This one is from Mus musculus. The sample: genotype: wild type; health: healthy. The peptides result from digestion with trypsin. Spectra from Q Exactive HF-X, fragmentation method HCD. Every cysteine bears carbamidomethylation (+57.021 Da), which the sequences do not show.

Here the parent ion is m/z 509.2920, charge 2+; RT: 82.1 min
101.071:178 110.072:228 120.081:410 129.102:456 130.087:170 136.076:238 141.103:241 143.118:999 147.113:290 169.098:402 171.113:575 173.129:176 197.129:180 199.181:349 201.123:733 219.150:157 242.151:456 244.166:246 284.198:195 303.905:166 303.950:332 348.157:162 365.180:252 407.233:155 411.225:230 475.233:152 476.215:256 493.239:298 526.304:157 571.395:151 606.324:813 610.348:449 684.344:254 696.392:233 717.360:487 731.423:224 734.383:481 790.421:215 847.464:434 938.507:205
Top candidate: GLLQLQW[+31.9898]K
Probability correct: 0.90
Precursor error: +3.9 ppm
Intensity explained: 52%
Cleavages seen: 6 of 7
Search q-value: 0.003
Precursor neutral mass: 1016.569 Da
Residues the ladder does not order: G1-L2
Assignments: imm Q at 101.071 | y1-H2O at 129.102 | y1-NH3 at 130.087 | a2 at 143.118 | y1 at 147.113 | b2 at 171.113 | internal LQ at 242.151 | b3 at 284.198 | y2-NH3 at 348.157 | y2 at 365.180 | y3-H2O at 475.233 | y3-NH3 at 476.215 | y3 at 493.239 | y4 at 606.324 | y5-NH3 at 717.360 | y5 at 734.383 | y6 at 847.464